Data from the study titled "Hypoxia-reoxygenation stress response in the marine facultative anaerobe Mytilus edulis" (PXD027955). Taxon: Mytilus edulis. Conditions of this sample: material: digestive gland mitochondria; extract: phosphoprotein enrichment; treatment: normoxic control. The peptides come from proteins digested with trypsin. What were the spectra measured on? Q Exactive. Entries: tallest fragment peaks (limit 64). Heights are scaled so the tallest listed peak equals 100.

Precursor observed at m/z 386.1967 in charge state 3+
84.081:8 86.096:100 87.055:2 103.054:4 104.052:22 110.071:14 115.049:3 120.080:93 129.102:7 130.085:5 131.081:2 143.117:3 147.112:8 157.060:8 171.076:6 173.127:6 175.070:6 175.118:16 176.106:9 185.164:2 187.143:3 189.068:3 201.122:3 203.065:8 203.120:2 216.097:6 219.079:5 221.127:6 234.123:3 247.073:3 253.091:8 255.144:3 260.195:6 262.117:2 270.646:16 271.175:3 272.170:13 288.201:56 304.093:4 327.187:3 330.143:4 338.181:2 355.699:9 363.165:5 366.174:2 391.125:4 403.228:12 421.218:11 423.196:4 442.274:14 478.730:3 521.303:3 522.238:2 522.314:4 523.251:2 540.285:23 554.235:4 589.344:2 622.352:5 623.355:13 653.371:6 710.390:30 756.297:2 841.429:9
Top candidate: ISDMGLHDLR
Confidence: confident, 99%
Mods: none; Molecular formula: C48H81N15O16S; Calculated monoisotopic mass: 1155.5706 Da; Error: -2.0 ppm; Intensity explained: 59%; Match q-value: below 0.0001; Observed mass: 1155.568 Da; Order not fixed by the main ion series: I1-S2
Fragment ions: 86.10 L/I immonium | 288.20 y2 | 710.39 y6 | 540.29 y4 | 104.05 M immonium | 175.12 y1 | 270.65 y4 2+ | 110.07 H immonium | 403.23 y3 | 421.22 y7 2+ | 841.43 y7 | 355.70 y6 2+ | 203.07 internal-SD | 253.09 internal-HD | 653.37 y5 | 173.13 a2 | 175.07 internal-SD-CO | 219.08 internal-DM-CO | 391.13 internal-SDMG | 423.20 internal-GLHD | 304.09 internal-DMG | 201.12 b2 | 271.18 y2-NH3 | 189.07 internal-MG | 327.19 y5 2+ | 478.73 y8 2+ | 247.07 internal-DM | 366.17 internal-LHD